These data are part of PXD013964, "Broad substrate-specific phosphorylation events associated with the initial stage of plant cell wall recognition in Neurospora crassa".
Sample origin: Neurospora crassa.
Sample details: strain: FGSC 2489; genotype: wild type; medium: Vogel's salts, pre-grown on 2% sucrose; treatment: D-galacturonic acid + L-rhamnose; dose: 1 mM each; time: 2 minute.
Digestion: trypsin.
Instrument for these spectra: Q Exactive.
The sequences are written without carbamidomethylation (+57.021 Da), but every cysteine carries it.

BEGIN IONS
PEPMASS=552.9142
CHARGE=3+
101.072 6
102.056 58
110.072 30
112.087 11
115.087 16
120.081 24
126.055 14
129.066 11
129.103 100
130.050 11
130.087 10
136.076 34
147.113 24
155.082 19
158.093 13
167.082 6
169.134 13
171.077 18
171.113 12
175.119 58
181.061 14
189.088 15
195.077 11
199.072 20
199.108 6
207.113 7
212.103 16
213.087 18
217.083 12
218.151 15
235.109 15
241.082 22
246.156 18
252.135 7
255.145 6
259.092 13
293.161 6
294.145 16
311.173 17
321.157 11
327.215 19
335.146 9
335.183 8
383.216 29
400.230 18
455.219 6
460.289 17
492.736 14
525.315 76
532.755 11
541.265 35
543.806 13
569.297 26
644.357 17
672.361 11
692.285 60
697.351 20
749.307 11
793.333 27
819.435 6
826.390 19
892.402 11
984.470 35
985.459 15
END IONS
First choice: ESEETPGTEQWHAR 0.99
Mods: none | Monoisotopic mass: 1655.7176 Da | Intensity explained: 34% | Bonds covered: 9 of 13 | Protein's organism: Neurospora crassa | Measured neutral mass: 1655.721 Da
Assigned peaks:
- 101.072: imm. Q
- 102.056: a1
- 110.072: imm. H
- 112.087: imm. R-NH3
- 158.093: y1-NH3
- 175.119: y1
- 189.088: a2
- 199.072: b2-H2O
- 217.083: b2
- 246.156: y2
- 383.216: y3
- 455.219: y7-H2O(2+)
- 492.736: y8(2+)
- 532.755: y9-NH3(2+)
- 541.265: y9(2+)
- 569.297: y4
- 697.351: y5
- 826.390: y6
- 984.470: y8